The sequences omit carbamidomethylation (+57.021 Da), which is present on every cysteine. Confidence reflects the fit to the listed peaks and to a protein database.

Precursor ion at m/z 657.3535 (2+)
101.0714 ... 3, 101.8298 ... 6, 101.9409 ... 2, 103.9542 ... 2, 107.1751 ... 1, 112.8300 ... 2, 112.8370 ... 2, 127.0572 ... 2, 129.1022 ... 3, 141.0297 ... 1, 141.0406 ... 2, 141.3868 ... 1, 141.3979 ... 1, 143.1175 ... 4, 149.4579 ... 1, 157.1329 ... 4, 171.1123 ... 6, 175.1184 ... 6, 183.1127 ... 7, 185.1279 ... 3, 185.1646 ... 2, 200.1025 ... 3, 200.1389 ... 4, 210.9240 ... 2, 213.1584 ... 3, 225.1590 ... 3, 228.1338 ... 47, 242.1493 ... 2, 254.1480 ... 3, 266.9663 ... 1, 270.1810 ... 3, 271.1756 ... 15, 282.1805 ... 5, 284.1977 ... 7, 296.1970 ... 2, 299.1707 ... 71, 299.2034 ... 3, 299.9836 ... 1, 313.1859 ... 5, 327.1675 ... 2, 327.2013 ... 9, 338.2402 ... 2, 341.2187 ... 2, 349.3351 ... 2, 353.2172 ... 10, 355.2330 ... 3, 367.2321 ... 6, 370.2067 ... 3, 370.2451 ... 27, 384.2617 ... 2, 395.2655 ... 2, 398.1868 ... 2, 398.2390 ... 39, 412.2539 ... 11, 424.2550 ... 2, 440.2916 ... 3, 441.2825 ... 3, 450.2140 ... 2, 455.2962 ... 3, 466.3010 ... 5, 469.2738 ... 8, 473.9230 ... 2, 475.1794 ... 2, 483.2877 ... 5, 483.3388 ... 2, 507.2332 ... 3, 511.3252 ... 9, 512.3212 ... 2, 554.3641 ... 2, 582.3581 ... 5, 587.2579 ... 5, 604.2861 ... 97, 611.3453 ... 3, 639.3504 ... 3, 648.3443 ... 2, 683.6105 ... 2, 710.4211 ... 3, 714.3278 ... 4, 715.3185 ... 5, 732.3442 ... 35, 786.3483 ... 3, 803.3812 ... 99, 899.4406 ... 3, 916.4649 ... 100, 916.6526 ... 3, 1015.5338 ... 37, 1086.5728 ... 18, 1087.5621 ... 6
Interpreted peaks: y1 +R (175.12); y4 +GSM (450.21); y5 +G (507.23); y6 +P (604.29); y7 +Q (732.34); y8 +A (803.38); y9 +I (916.46); y10 +V (1015.53); y11 +A (1086.57); b3 +AGV (228.13); b4 +A (299.17); b5 +V (398.24); b6 +I (511.33); b7 +A (582.36); b8 +Q (710.42); y6-NH3 (587.26); y7-H2O (714.33); y7-NH3 (715.32); y8-NH3 (786.35); y9-NH3 (899.44); a2 (101.07); a3 (200.14); a4 (271.18); a5 (370.25); a7 (554.36); p-H2O++ (648.34); internal-VA-CO (143.12); internal-IA-CO (157.13); internal-VA (171.11); internal-IA (185.13); internal-VI-CO (185.16); internal-AQ (200.10); internal-VI (213.16); internal-VAV (270.18); internal-AVI (284.20); internal-IAQ (313.19); internal-GVAV (327.20); internal-AVIA (355.23); internal-VIAQ (412.25)
Potential peptides: {"AGVAVIAQPGGSMR": "99%"}
Calculated mass: 1312.6922 Da
Error: +0.2 ppm
Share of listed intensity explained: 83%
Bond coverage: 9 of 13
Observed mass: 1312.692 Da
Order not fixed by the main ion series: A1-V3, G11-M13

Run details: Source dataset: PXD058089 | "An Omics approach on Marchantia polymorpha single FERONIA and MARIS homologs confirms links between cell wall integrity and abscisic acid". This one is from Marchantia polymorpha. Recorded for this sample: run type: fraction series; material: thallus with rhizoids; pooled conditions: Tak-1, Tak-2, Mpfer-1, Mpmri-1; extract: strong cation exchange fractionation; fraction: SCX fraction 6. The digest was prepared with trypsin. Tandem mass spectra were obtained on Q Exactive Plus by means of HCD fragmentation.